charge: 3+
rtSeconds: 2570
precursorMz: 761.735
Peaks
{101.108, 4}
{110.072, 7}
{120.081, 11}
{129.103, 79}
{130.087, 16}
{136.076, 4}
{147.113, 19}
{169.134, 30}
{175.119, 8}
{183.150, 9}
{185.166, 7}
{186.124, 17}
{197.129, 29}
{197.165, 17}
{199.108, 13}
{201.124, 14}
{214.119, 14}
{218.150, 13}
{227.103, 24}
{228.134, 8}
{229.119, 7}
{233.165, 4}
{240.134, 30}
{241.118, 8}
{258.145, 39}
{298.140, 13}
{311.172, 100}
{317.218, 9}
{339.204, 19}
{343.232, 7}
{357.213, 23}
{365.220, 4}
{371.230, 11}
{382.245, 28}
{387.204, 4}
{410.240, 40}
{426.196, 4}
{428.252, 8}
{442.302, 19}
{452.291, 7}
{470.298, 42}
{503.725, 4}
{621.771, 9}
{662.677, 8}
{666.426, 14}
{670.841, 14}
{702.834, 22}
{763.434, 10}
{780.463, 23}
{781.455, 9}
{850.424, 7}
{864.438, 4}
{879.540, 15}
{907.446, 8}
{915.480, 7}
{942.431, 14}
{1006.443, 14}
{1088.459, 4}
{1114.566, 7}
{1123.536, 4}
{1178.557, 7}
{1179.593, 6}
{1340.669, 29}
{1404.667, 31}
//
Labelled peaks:
* 147.113 = y1
* 218.150 = y2
* 317.218 = y3
* 1404.667 = y12
* 702.834 = y12^2+
* 907.446 = y16^2+
* 258.145 = b2
* 357.213 = b3
* 470.298 = b4
* 666.426 = b6
* 780.463 = b7
* 879.540 = b8
* 129.103 = y1-H2O
* 130.087 = y1-NH3
* 201.124 = y2-NH3
* 428.252 = y4-H2O
* 915.480 = y8-CH4SO
* 1340.669 = y12-CH4SO
* 670.841 = y12-CH4SO^2+
* 240.134 = b2-H2O
* 241.118 = b2-NH3
* 339.204 = b3-H2O
* 452.291 = b4-H2O
* 763.434 = b7-NH3
* 101.108 = a1
* 442.302 = a4
* 298.140 = int(PEA)
* 311.172 = int(PVN)
* 410.240 = int(PVNV)
* 426.196 = int(PEAQ)
Best candidate: KEVIPVNVPEAQEEM[Oxidation]KEVAK
Confidence: 0.99
PTMs: oxidation on M15
Molecular formula: C99H167N25O34S
Intensity explained: 65%
Protein: Bifunctional glutamate/proline--tRNA ligase (EPRS1, P07814)
Position in protein: 513-532
Taxon: Homo sapiens

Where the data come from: Sample organism: Homo sapiens. Conditions of this sample: strain: primary human umbilical vein endothelial cells (HUVEC); material: cells; extract: nuclear protein fraction; treatment: untreated control; method: Q Exactive, data-dependent label-free. Enzyme used for proteolysis: trypsin. The fragments were produced by HCD.